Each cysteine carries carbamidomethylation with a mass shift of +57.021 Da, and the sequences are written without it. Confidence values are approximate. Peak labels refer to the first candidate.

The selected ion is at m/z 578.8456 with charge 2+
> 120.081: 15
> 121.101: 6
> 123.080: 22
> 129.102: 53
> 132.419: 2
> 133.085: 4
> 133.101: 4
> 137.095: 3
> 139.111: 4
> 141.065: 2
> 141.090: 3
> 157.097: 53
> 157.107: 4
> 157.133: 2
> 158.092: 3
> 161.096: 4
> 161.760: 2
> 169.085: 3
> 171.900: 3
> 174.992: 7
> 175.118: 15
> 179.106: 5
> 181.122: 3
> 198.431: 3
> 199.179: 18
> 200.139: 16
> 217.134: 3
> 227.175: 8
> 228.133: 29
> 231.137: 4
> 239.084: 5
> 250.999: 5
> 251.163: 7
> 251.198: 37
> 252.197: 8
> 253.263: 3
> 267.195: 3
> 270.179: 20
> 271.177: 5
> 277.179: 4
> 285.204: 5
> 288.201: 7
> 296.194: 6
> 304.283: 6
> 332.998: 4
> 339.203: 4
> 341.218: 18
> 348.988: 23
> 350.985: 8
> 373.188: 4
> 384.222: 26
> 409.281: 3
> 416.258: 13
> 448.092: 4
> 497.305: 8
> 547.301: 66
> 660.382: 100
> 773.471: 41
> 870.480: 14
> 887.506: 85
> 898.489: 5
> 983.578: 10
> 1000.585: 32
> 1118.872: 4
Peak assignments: a1 (129.102); b1 (157.097); y1-H2O (157.107); y1-NH3 (158.092); y1 (175.118); int IL-CO (199.179); int LN-CO (200.139); int IL (227.175); int LN (228.133); b2 (270.179); y2-NH3 (271.177); y2 (288.201); int LNI (341.218); int LMQ (373.188); b3 (384.222); y3 (416.258); b4 (497.305); y4 (547.301); y5 (660.382); y6 (773.471); y7-NH3 (870.480); y7 (887.506); y8 (1000.585)
Rank 1: (carb)-LLNILMQLR
Estimated confidence: almost certain
Runners-up: none close
Modified residues: carbamylation on the N-terminus
Bond coverage: 8 of 8
Measured neutral mass: 1155.677 Da
Order taken from the database: none

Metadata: The sample originates from Homo sapiens. Sample conditions: run type: fraction series; strain: HEK293; material: cells; dose: 1 mg peptide; fraction: 04. Proteolysis: trypsin. Peptides were fragmented with HCD.